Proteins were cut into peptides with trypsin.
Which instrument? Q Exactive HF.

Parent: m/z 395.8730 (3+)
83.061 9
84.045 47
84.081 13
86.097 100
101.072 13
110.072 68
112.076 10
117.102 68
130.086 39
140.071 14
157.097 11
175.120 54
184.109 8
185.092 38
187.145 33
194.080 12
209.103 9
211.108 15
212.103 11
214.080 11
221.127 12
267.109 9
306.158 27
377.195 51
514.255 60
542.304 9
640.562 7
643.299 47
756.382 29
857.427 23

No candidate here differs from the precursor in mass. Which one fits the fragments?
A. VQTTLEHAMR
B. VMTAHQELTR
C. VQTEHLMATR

A

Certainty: high
Assigned peaks:
m/z 84.05: imm. E-H2O
m/z 86.10: imm. L/I
m/z 101.07: imm. Q
m/z 110.07: imm. H
m/z 175.12: y1
m/z 209.10: int HA
m/z 211.11: b2-NH3
m/z 267.11: int EH
m/z 306.16: y2
m/z 377.20: y3
m/z 514.26: y4
m/z 643.30: y5
m/z 756.38: y6
m/z 857.43: y7